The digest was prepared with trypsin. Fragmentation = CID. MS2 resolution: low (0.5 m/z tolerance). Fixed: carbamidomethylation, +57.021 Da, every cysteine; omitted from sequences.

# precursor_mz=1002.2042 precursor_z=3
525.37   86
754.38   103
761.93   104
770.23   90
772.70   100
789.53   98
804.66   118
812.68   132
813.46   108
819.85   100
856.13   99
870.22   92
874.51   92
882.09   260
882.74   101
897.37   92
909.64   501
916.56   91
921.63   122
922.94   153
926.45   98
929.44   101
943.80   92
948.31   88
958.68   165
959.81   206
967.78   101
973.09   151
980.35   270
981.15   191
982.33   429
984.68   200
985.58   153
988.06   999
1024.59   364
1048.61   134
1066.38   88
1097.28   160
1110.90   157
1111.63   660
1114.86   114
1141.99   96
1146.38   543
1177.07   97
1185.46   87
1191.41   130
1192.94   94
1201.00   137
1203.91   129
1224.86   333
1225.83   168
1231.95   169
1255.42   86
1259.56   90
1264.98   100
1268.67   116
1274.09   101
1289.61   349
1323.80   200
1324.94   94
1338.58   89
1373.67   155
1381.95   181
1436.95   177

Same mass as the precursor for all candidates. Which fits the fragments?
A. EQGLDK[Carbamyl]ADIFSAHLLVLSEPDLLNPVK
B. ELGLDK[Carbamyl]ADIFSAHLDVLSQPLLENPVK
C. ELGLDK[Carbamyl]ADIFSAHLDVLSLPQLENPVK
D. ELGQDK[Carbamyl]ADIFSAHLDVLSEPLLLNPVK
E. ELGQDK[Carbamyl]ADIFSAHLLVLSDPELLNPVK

The answer is E. Matching b and y ions: 10 for A, 7 for B, 3 for C, 8 for D and 15 for E.

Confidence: 0.85
Competing matches: [Carbamyl]-ELGQDKADIFSAHLLVLSDPELLNPVK (0.05)
Fragment ions for the leading candidate:
- y7 or b22^3, 812.68
- y8, 909.64
- b18-18^2, 982.33
- y9, 1024.59
- b19^2, 1048.61
- b20^2, 1097.28
- y20^2, 1110.90
- y10, 1111.63
- y21^2, 1146.38
- y11, 1224.86
- y11+i, 1225.83
- y22^2, 1231.95
- y23^2, 1289.61
- y12, 1323.80
- y12+i, 1324.94
- y25^2, 1381.95
- y13, 1436.95